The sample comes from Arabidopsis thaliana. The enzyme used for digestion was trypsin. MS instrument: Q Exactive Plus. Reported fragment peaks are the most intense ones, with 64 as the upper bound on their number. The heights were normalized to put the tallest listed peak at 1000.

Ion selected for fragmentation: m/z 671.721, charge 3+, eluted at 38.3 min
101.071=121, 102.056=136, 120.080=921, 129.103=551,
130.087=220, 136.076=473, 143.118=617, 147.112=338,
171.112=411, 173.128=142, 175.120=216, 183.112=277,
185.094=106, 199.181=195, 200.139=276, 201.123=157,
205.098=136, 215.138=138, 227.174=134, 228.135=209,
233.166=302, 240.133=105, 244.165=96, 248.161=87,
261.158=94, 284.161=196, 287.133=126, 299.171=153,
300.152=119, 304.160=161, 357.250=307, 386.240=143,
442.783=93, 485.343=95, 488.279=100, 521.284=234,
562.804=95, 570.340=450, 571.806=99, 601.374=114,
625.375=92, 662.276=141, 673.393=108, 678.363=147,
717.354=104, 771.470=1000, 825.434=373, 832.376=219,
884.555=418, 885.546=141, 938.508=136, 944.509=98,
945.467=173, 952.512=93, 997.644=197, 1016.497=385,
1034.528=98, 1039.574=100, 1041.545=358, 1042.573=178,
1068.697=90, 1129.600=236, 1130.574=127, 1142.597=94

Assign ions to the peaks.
[(147.112, "y1+ +K"), (357.250, "y3+ +PI"), (485.343, "y4+ +K"), (771.470, "y7+ +TGQ"), (386.240, "y7++"), (884.555, "y8+ +I"), (442.783, "y8++"), (997.644, "y9+ +L"), (1068.697, "y10+ +A"), (171.112, "b2+ +GL"), (300.152, "b3+ +E"), (717.354, "b7+"), (832.376, "b8+ +D"), (945.467, "b9+ +I"), (1016.497, "b10+ +A"), (1129.600, "b11+ +L"), (129.103, "y1-H2O+"), (130.087, "y1-NH3+"), (952.512, "b10-CH4SO+"), (143.118, "a2+"), (287.133, "internal TGQ"), (101.071, "Imm-Q"), (102.056, "Imm-E")]

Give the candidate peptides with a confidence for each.
GLEAAM(+15.99)KDIALITGQKPIK (99%)